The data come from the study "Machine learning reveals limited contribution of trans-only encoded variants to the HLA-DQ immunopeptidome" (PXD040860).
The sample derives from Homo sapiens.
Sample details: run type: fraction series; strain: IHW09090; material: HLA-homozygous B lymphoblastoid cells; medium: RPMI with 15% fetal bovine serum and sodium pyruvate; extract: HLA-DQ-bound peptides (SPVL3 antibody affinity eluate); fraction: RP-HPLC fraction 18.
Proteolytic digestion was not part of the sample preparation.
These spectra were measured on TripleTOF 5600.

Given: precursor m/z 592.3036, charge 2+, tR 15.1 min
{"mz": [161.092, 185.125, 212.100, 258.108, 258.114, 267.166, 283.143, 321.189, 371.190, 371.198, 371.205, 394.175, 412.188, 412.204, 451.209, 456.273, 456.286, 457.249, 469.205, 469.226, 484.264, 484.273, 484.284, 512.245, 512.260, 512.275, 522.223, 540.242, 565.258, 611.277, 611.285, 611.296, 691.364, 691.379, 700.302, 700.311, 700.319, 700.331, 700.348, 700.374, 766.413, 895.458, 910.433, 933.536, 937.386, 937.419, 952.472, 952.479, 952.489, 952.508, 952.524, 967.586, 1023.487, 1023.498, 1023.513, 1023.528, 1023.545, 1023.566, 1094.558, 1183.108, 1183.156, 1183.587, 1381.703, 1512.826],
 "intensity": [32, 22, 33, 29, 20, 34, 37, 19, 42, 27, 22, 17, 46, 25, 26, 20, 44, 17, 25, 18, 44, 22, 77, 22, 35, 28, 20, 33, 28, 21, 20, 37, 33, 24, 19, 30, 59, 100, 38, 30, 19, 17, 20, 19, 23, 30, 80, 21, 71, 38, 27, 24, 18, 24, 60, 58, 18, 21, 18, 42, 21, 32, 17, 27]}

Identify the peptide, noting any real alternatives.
{"LAADLPGGAEGAAA": "99%"}

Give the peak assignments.
161.09 = y2, 185.13 = b2, 258.11 = internal AAD, 283.14 = internal PGGA, 371.19 = b4, 469.21 = internal PGGAEG, 484.27 = b5, 700.33 = y9, 766.41 = b9, 895.46 = b10, 910.43 = y11-H2O, 952.47 = b11, 1023.51 = b12, 1094.56 = b13

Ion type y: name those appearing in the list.
y2 and y9.

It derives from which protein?
Solute carrier family 38 member 10 (SLC38A10, Q9HBR0), residues 937 to 950.